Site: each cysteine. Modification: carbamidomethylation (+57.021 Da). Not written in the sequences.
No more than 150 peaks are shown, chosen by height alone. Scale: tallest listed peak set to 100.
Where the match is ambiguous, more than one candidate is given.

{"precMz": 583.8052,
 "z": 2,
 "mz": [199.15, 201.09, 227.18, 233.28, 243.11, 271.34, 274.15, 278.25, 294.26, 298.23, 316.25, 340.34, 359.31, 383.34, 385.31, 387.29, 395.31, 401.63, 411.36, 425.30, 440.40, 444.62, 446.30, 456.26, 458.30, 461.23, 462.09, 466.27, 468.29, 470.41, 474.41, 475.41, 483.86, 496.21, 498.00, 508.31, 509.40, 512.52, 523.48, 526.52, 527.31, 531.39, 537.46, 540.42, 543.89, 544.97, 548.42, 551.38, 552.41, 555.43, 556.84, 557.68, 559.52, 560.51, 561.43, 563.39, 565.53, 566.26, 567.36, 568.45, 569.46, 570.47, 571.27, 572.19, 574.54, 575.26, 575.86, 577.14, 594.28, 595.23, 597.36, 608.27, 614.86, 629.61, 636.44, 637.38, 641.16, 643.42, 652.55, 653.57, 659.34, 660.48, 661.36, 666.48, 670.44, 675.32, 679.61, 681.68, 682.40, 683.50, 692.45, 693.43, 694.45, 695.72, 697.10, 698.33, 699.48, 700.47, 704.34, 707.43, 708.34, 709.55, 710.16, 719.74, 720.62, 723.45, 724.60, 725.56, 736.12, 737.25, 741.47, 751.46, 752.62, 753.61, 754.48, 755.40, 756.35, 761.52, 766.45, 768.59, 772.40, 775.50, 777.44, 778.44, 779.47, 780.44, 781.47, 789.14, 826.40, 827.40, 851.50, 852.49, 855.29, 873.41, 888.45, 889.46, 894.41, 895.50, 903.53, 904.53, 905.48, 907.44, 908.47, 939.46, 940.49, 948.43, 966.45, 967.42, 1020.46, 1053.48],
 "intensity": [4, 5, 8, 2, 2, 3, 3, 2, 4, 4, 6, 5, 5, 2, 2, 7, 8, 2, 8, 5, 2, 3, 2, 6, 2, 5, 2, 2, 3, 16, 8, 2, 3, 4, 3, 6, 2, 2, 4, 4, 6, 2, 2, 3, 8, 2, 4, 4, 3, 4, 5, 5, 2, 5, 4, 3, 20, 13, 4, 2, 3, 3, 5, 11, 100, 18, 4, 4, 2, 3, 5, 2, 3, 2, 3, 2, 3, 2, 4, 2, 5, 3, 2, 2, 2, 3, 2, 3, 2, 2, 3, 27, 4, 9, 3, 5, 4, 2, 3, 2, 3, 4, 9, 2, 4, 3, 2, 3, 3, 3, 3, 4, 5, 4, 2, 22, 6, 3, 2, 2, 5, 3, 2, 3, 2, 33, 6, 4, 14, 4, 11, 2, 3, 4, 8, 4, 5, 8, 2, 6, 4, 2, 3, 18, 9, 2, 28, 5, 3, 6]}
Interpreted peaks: 294.26 = y2 +FK; 395.31 = y3 +T; 508.31 = y4 +L; 636.44 = y5 +Q; 693.43 = y6 +G; 780.44 = y7 +S; 851.50 = y8 +A; 966.45 = y9 +D; 201.09 = b2 +LS; 316.25 = b3 +D; 387.29 = b4 +A; 659.34 = b7 +SGQ; 772.40 = b8 +L; 873.41 = b9 +T; 1020.46 = b10 +F; 456.26 = b5-H2O; 755.40 = b8-NH3; 574.54 = parent-H2O^2+; 509.40 = y4 iso1; 694.45 = y6 iso1; 756.35 = b8-NH3 iso1; 781.47 = y7 iso1; 852.49 = y8 iso1; 967.42 = y9 iso1
Shortlist:
- LSDASGQLTFK | secure, 99%
Mods: none
Theoretical neutral mass: 1165.5979 Da
Mass error: -1.8 ppm
Share of listed intensity explained: 37%
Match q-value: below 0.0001

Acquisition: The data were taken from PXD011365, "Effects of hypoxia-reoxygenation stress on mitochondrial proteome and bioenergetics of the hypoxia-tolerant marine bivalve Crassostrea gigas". Taxonomy: Magallana gigas. Experimental condition: material: gill mitochondria; extract: phosphoprotein-enriched mitochondrial proteins. Proteolytic enzyme: trypsin. Fragment tolerance: 0.5 m/z.